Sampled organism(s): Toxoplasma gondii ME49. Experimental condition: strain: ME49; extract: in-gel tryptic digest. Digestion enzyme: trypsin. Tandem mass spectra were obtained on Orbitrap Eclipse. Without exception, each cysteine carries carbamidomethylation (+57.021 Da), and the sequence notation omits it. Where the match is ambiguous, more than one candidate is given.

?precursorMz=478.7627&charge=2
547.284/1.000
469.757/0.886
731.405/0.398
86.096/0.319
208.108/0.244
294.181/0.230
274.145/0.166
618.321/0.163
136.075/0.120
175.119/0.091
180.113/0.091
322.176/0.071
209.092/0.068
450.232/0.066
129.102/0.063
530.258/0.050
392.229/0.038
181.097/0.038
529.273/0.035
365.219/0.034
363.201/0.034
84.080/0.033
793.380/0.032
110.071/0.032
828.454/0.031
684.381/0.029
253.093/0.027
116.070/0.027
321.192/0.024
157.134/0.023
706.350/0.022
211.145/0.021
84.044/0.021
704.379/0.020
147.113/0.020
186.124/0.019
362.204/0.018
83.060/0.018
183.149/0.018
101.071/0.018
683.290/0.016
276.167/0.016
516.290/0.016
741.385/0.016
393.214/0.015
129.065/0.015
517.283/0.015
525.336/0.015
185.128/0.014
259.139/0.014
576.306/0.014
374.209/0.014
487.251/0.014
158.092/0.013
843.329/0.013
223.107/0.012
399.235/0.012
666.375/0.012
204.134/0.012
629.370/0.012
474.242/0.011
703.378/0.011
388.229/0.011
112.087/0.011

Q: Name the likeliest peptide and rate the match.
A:
* QPLAPSSTR (prob. 0.99)

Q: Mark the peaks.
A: Q-NH3 immonium at 84.04, L/I immonium at 86.10, a1+ at 101.07, R-NH3 immonium at 112.09, internal-LA-CO at 157.13, y1-NH3+ at 158.09, y1+ at 175.12, internal-PL-CO at 183.15, internal-LA at 185.13, b2-H2O+ at 208.11, b2-NH3+ at 209.09, internal-PL at 211.15, y2-NH3+ at 259.14, y5++ at 274.15, y2+ at 276.17, b3-H2O+ at 321.19, b3-NH3+ at 322.18, y3+ at 363.20, b4-H2O+ at 392.23, b4-NH3+ at 393.21, y4+ at 450.23, parent-H2O++ at 469.76, y5-H2O+ at 529.27, y5-NH3+ at 530.26, y5+ at 547.28, y6+ at 618.32, y7+ at 731.41, y8+ at 828.45

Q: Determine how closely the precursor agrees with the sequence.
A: That is an error of +2.2 ppm, since the calculated m/z is 478.7616.

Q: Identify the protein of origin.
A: MIF4G domain-containing protein (TGME49_269180, S8GIM9), residues 1841 to 1849.